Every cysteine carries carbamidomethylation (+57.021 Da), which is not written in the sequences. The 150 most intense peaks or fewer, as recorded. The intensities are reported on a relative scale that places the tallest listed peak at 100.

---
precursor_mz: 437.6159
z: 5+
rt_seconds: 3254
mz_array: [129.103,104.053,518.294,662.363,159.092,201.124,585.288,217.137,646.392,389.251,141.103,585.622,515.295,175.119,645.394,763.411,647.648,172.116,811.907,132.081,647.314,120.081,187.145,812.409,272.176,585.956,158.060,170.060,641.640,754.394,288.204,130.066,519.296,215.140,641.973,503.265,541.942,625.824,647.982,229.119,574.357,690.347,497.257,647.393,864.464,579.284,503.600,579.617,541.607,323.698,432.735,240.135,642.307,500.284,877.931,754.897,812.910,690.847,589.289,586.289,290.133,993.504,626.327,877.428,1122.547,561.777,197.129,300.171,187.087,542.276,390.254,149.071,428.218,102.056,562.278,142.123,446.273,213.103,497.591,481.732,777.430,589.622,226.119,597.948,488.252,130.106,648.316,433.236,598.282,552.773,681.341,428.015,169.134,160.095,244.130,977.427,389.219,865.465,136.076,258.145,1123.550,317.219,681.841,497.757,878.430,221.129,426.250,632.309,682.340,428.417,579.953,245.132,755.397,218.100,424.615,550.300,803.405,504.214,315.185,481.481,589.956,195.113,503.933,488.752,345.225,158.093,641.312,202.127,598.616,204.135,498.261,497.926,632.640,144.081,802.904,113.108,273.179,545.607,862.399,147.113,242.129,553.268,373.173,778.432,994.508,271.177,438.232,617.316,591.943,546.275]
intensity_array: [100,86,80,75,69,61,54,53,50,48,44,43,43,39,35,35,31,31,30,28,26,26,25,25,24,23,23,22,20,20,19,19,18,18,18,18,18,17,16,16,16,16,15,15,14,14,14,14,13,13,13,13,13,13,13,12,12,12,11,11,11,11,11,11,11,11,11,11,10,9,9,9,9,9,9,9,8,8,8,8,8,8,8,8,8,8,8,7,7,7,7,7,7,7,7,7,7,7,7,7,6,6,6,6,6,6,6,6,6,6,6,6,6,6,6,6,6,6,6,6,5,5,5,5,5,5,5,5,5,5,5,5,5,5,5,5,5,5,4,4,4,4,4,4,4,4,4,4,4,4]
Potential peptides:
1. MLWMDKEKEESMKETLR (confident)
Mods: none
Precursor error: +0.3 ppm
Order not shown by the fragments: M1-L2
Identified fragments:
imm(E) 102.056
imm(M) 104.053
y1-NH3 158.093
imm(W) 159.092
imm(W) iso1 160.095
y1 175.119
int TL-CO 187.145
int TL-H2O 197.129
int TL 215.140
a2 217.137
int KE-H2O 240.135
int DK 244.130
int KE 258.145
y2-NH3 271.177
int LW-CO 272.176
int LW-CO iso1 273.179
y2 288.204
int LW 300.171
y5-NH3²⁺ 315.185
y5²⁺ 323.698
int DKE 373.173
y6²⁺ 389.219
y3 389.251
y3 iso1 390.254
y7²⁺ 432.735
y7²⁺ iso1 433.236
y8-H2O²⁺ 488.252
y8-H2O²⁺ iso1 488.752
y8²⁺ 497.257
y8²⁺ iso1 497.757
y8²⁺ iso2 498.261
y4-H2O 500.284
y12³⁺ 503.265
y12³⁺ iso1 503.600
y12³⁺ iso2 503.933
int MDKE 504.214
y4 518.294
y4 iso1 519.296
y13³⁺ 541.607
y13³⁺ iso1 541.942
y13³⁺ iso2 542.276
y9-H2O²⁺ 552.773
y9²⁺ 561.777
y9²⁺ iso1 562.278
y14³⁺ 585.288
y14³⁺ iso1 585.622
y14³⁺ iso2 585.956
y14³⁺ iso3 586.289
y10-NH3²⁺ 617.316
y10²⁺ 625.824
y10²⁺ iso1 626.327
y5 646.392
y15³⁺ 647.314
y5 iso1 647.393
y15³⁺ iso1 647.648
y15³⁺ iso2 647.982
y15³⁺ iso3 648.316
y11-H2O²⁺ 681.341
y11-H2O²⁺ iso1 681.841
y11-H2O²⁺ iso2 682.340
y11²⁺ 690.347
y11²⁺ iso1 690.847
y12²⁺ 754.394
y12²⁺ iso1 754.897
y12²⁺ iso2 755.397
y6 777.430
y6 iso1 778.432
y13-H2O²⁺ 802.904
y13-H2O²⁺ iso1 803.405
y13²⁺ 811.907
y13²⁺ iso1 812.409
y13²⁺ iso2 812.910
y7 864.464
y7 iso1 865.465
y14²⁺ 877.428
y14²⁺ iso1 877.931
y14²⁺ iso2 878.430
y8 993.504
y8 iso1 994.508
y9 1122.547
y9 iso1 1123.550

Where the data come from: The sample was obtained from Homo sapiens. The sample: material: bladder tissue; method: LC-MS/MS, Q Exactive HF. Cleavage enzyme: trypsin. The data were collected using HCD fragmentation.